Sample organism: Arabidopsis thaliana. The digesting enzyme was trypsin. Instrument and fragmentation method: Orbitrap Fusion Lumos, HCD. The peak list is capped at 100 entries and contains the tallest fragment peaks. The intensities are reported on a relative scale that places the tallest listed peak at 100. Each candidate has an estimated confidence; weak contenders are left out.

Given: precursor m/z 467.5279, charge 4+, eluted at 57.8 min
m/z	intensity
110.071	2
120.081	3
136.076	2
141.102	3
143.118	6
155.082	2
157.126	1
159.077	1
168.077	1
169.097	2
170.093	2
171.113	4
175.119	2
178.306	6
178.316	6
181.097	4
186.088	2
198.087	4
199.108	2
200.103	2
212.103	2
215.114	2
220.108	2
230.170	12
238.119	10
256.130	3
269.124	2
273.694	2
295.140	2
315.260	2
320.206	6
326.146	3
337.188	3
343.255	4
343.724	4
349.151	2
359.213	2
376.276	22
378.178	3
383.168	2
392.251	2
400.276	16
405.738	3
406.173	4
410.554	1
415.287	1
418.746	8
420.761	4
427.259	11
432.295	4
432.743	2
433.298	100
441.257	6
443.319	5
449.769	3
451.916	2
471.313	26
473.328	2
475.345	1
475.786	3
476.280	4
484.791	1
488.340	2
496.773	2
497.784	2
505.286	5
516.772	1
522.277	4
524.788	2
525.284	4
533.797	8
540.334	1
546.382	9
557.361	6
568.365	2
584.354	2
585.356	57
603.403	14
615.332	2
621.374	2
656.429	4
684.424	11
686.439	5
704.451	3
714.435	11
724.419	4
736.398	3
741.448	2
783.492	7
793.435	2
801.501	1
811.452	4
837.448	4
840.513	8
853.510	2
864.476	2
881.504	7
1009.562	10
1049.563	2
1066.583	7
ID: [+229.1629]-LGANVGS[-18.0106]AQGPTGLGK[+229.1629] 90%
Modifications: a TMT 6/10/11-plex tag on the N-terminus, dehydration on S7 and a TMT 6/10/11-plex tag on K16; Calculated monoisotopic mass: 1866.0729 Da; Explained intensity: 71%; Backbone bonds with an ion: 14 of 15; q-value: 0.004; Taxon: Arabidopsis thaliana; Observed mass: 1866.082 Da; Order taken from the database: S7-A8
Assignments:
internal-GL-CO	143.118
internal-GP	155.082
internal-TG	159.077
internal-GL	171.113
internal-PT-H2O	181.097
internal-AN	186.088
internal-GS[-18.0106]A	198.087
internal-PT	199.108
internal-AQ	200.103
intact tag	230.170
internal-GPT-H2O	238.119
internal-GPT	256.130
internal-S[-18.0106]AQ	269.124
y3++	273.694
a1	315.260
internal-GS[-18.0106]AQ	326.146
b1	343.255
y5-H2O++	343.724
y1	376.276
y6-H2O++	392.251
b2	400.276
y2-H2O	415.287
y7-H2O++	420.761
y2	433.298
a3	443.319
b3	471.313
y8-H2O++	484.791
y3	546.382
a4	557.361
b4	585.356
y4	603.403
a5	656.429
b5	684.424
y5-H2O	686.439
y5	704.451
b6-NH3	724.419
b6	741.448
y6-H2O	783.492
b7-NH3	793.435
y6	801.501
y7-H2O	840.513
a8	853.510
b8-NH3	864.476
b8	881.504
b9	1009.562
b10-NH3	1049.563
b10	1066.583